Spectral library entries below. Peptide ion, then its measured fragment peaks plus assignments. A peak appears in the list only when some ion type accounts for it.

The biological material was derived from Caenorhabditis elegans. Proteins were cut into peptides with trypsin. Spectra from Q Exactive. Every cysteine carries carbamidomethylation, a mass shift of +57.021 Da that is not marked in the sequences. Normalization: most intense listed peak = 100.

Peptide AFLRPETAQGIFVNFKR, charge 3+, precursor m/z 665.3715
175.1187 → 19.7 "y1"; 191.1172 → 18.4 "a2"; 219.1117 → 10.0 "b2"; 405.7364 → 21.7 "y6(2+)"; 443.7411 → 4.9 "b8(2+)"; 450.2813 → 6.5 "y3"
488.3000 → 4.8 "b4"; 536.2819 → 21.1 "b10(2+)"; 546.3093 → 12.6 "y9-NH3(2+)"; 564.3254 → 40.9 "y4"; 663.3953 → 35.2 "y5"; 714.3901 → 11.2 "b6"
810.4637 → 100.0 "y6"; 815.4340 → 17.4 "b7"; 886.4783 → 32.6 "b8"; 923.5441 → 13.2 "y7"; 980.5505 → 58.2 "y8"; 1014.5219 → 15.5 "b9"
1071.5554 → 63.3 "b10"; 1108.6211 → 4.0 "y9"; 1184.6300 → 18.3 "b11"
Estimated confidence: 0.99

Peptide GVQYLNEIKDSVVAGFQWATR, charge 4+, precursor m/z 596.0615
171.1126 → 4.6 "internal VA"; 175.1187 → 16.2 "y1"; 205.0968 → 3.7 "internal GF"; 228.1332 → 9.1 "internal VQ"; 258.6325 → 9.9 "y4-NH3(2+)"; 267.1462 → 3.8 "y4(2+)"
276.1339 → 13.1 "internal FQ"; 285.1548 → 22.5 "b3"; 322.1683 → 14.4 "y5-H2O(2+)"; 331.1726 → 4.1 "y5(2+)"; 347.2032 → 40.1 "y3"; 396.1946 → 4.6 "y6-NH3(2+)"
404.1913 → 3.1 "internal AGFQ"; 448.2205 → 3.7 "b4"; 533.2833 → 100.0 "y4"; 581.8096 → 4.0 "y20(4+)"; 615.8124 → 12.1 "b11-NH3(2+)"; 644.3122 → 24.0 "y5-NH3"
661.3410 → 49.5 "y5"; 664.8378 → 4.4 "b12-H2O(2+)"; 808.4150 → 18.2 "y6"; 848.3992 → 3.5 "y7-NH3"; 865.4307 → 43.4 "y7"; 917.4839 → 4.0 "b8"
936.4719 → 42.0 "y8"; 1035.5320 → 12.1 "y9"; 1229.6073 → 10.1 "b11-H2O"; 1230.6110 → 12.7 "b11-NH3"; 1247.6316 → 4.3 "b11"
Estimated confidence: 0.99

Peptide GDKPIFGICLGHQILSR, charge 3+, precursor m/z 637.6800
331.1438 → 14.4 "internal GIC"; 488.3167 → 18.0 "y4"; 542.2833 → 12.1 "y9(2+)"; 580.3311 → 15.1 "y15(3+)"; 627.3399 → 27.9 "y11(2+)"; 700.8790 → 75.4 "y12(2+)"
757.4124 → 21.9 "y13(2+)"; 805.9432 → 100.0 "y14(2+)"; 810.4522 → 27.9 "y7"; 923.5284 → 19.2 "y8"; 1083.5651 → 58.9 "y9"
Estimated confidence: 0.99